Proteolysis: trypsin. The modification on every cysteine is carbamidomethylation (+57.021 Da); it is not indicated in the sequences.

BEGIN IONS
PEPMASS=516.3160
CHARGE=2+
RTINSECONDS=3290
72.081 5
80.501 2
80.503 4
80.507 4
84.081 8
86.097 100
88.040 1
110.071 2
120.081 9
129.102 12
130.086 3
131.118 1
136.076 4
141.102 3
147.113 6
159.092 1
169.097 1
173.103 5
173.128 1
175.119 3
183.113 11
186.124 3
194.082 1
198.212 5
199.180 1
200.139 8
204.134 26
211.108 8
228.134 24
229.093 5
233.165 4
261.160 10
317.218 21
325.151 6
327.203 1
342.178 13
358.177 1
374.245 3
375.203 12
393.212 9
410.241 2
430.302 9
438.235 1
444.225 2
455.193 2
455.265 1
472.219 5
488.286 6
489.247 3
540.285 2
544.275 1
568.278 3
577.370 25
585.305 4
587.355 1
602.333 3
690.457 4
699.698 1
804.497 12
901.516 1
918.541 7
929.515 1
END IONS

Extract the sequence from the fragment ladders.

With a charge of 2+, the precursor at m/z 516.3160 amounts to 1030.617 Da as a neutral molecule.

From the C-terminus, the y series, with water plus one proton (19.018) as its origin:
y1 147.113: +128.095 = K
y2 204.134: +57.021 = G
y3 317.218: +113.084 = L/I
y4 430.302: +113.084 = L/I
y5 577.370: +147.068 = F
y6 690.457: +113.087 = L/I
y7 804.497: +114.040 = N
y8 918.541: +114.044 = N
Difference between MH+ and the last y ion: 113.08 = L/I

From a start of one proton (1.007), the b ions read from the N-terminal end:
b2 228.134: +227.127 = a mass that would fit A + R, or L/I + N, or Q + V
b3 342.178: +114.044 = N
b4 455.265: +113.087 = L/I
b5 602.333: +147.068 = F

LNNIFIIGK is the matched peptide, and its calculated mass is 1030.618 Da. The masses do not tell L from I, so that choice is not read from the ladders.

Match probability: 99%
Fragment matches: y1 at 147.113 | y2 at 204.134 | y3 at 317.218 | y4 at 430.302 | y5 at 577.370 | y6 at 690.457 | y7 at 804.497 | y8 at 918.541 | b2 at 228.134 | b3 at 342.178 | b4 at 455.265 | b5 at 602.333 | y1-H2O at 129.102 | y1-NH3 at 130.086 | y2-H2O at 186.124 | y8-NH3 at 901.516 | b2-NH3 at 211.108 | b3-NH3 at 325.151 | b4-NH3 at 438.235 | b5-NH3 at 585.305 | a2 at 200.139 | internal-NN at 229.093 | internal-IF-CO at 233.165 | internal-IF at 261.160 | internal-IFI at 374.245 | internal-NIF at 375.203 | internal-NIFI at 488.286 | internal-NNIF at 489.247 | imm. K-NH3 at 84.081 | imm. L/I at 86.097 | imm. F at 120.081